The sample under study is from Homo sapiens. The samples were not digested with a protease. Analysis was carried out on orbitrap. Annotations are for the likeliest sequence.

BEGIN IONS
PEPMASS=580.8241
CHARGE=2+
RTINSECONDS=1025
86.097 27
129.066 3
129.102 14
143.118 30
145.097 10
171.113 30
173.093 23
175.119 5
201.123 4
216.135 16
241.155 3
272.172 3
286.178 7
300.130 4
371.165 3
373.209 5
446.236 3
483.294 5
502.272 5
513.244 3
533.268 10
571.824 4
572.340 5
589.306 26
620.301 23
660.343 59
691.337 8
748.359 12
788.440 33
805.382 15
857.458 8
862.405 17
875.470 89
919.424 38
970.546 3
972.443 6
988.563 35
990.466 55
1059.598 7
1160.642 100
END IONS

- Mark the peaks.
  175.119,y1 +R
502.272,y4 +AQQ
589.306,y5 +S
660.343,y6 +A
788.440,y7 +K
875.470,y8 +S
988.563,y9 +I
1059.598,y10 +A
173.093,b2 +TA
286.178,b3 +I
373.209,b4 +S
572.340,b6 +KA
857.458,y8-H2O
970.546,y9-H2O
483.294,b5-H2O
145.097,a2
571.824,parent-H2O²⁺
1160.642,parent
201.123,internal IS
216.135,internal SK
86.097,imm. L/I

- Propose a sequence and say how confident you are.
  TAISKASAQQR
Match confidence: secure, 99%

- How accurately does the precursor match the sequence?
  Using the theoretical m/z of 580.8227, one obtains an error of +2.3 ppm.